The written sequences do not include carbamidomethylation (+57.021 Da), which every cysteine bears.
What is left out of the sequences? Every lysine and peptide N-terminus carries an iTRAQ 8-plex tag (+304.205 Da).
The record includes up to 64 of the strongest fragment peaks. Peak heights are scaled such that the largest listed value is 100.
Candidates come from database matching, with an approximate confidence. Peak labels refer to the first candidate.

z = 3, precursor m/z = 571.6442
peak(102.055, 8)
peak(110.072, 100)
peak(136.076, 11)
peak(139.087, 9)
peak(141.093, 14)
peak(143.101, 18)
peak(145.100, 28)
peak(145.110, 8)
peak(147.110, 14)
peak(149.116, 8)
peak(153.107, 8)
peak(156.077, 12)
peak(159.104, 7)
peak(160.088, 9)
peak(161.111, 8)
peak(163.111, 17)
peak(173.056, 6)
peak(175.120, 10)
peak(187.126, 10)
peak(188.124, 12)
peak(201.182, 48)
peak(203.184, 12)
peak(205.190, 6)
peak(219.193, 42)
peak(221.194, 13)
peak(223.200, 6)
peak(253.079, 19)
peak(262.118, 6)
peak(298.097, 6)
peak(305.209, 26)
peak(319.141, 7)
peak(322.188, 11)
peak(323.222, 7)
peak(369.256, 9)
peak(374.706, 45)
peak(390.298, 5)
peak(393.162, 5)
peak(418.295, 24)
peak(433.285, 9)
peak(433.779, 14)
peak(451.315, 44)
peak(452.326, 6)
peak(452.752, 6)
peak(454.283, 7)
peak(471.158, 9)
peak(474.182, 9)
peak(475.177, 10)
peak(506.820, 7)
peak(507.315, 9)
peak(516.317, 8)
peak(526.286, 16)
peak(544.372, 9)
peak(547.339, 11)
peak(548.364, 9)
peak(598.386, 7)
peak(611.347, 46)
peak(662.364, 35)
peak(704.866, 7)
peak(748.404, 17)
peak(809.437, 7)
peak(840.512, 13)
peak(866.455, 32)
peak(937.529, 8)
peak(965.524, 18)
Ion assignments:
imm. E: 102.06
imm. H: 110.07
HC internal: 298.10
y3^2: 374.71
a1: 390.30
b1: 418.30
y1: 451.32
y5^2: 452.75
y6^2: 526.29
b2: 547.34
y2: 611.35
b3: 662.36
y3: 748.40
b4: 809.44
b5: 866.46
a6: 937.53
b6: 965.52
Leading candidate: IEDFGVHCK
Posterior probability: 99%
Alternative assignments: none
Modified residues: only the fixed ones; Elemental formula: C62[13C]14H121N19[15N]2O21S; Mass error: -4.0 ppm; Intensity explained: 43%; Bond coverage: 8 of 8; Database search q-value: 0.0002

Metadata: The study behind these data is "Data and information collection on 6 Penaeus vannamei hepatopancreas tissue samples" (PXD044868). The sample under study is from Penaeus vannamei. Sample details: material: hepatopancreas; treatment: white spot syndrome virus infection; time: 12 h post infection. The proteins had been digested by trypsin. Instrument of acquisition: Q Exactive HF.